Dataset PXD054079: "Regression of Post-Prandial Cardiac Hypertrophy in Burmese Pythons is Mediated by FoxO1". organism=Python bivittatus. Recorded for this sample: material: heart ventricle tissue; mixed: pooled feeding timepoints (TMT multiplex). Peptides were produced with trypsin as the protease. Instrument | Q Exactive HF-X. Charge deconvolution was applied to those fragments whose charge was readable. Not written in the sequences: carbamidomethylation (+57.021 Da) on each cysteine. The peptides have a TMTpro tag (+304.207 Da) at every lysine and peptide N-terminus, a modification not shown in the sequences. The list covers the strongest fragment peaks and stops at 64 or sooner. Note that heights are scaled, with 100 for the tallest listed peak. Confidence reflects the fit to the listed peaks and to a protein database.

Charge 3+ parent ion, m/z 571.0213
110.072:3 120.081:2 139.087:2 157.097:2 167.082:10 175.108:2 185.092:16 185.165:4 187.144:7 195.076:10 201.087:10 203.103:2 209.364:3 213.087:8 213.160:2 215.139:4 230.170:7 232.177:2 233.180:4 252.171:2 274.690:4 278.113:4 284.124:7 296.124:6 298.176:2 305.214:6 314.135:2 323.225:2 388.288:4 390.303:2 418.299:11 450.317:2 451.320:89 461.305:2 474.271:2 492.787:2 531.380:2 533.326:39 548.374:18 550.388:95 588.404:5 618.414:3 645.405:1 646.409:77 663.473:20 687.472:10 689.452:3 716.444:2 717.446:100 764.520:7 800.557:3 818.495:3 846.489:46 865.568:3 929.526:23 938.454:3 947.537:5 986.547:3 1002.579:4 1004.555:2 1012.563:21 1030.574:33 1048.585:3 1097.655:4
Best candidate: LDLAETTLVK
Chance of being right: 99%
Other contenders: none in contention
Mods: only the fixed ones; Calculated mass: 1710.0424 Da; Precursor mass error: -0.2 ppm; Backbone bonds with an ion: 9 of 9; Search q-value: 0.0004; From protein: SUMO-activating enzyme subunit 1 (SAE1, A0A9F2R2J5); Protein positions: 181-190; Measured neutral mass: 1710.042 Da; Residues whose order the peaks leave open: none
Fragment matches: {"internal TT-CO": 175.108, "internal TT-H2O": 185.092, "internal LV-CO": 185.165, "internal TL-CO": 187.144, "internal AE": 201.087, "internal TT": 203.103, "internal LV": 213.160, "internal TL": 215.139, "whole tag": 305.214, "a1": 390.303, "b1": 418.299, "y1": 451.320, "b2": 533.326, "y2": 550.388, "a3": 618.414, "b3": 646.409, "y3": 663.473, "a4": 689.452, "b4": 717.446, "y4": 764.520, "a5": 818.495, "b5": 846.489, "y5": 865.568, "b6-H2O": 929.526, "b6": 947.537, "b7-H2O": 1030.574, "b7": 1048.585}